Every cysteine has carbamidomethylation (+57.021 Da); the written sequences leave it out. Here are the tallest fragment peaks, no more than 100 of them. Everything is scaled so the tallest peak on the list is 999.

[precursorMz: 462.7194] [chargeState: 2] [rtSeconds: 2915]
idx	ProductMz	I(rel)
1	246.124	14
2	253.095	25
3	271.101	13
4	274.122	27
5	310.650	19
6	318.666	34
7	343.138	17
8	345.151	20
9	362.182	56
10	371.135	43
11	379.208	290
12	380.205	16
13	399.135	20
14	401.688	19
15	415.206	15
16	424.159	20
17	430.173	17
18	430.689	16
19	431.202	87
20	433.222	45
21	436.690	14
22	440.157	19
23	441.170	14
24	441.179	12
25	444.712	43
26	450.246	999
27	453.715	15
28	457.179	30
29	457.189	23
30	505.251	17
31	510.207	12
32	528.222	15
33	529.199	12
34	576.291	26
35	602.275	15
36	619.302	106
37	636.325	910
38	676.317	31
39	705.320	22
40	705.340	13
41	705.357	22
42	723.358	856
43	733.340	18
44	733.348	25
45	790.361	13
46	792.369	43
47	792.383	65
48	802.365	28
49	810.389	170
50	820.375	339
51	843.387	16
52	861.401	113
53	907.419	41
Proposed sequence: NSSWAFGR (99%)
PTMs: none
Calculated monoisotopic mass: 923.4250 Da
Error: -0.8 ppm
Matched intensity: 74%
Bonds covered: 5 of 7
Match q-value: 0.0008
From protein: Uncharacterized protein (A0A6M4B741)
Residues: 81-88
Neutral mass: 923.424 Da
Assigned peaks:
y4+ 450.246
y5+ 636.325
y6+ 723.358
y3+ 379.208
y7+ 810.389
y5-NH3+ 619.302
y7-H2O+ 792.383
y6++ 362.182
y4-NH3+ 433.222
y5++ 318.666
b4-H2O+ 457.179
precursor-H2O++ 453.715
b5-H2O+ 528.222
b3-H2O+ 271.101
y6-H2O+ 705.340
b5-NH3+ 529.199

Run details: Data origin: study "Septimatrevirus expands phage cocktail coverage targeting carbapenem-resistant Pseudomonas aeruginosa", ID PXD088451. enzyme=trypsin. Acquisition was done on timsTOF HT.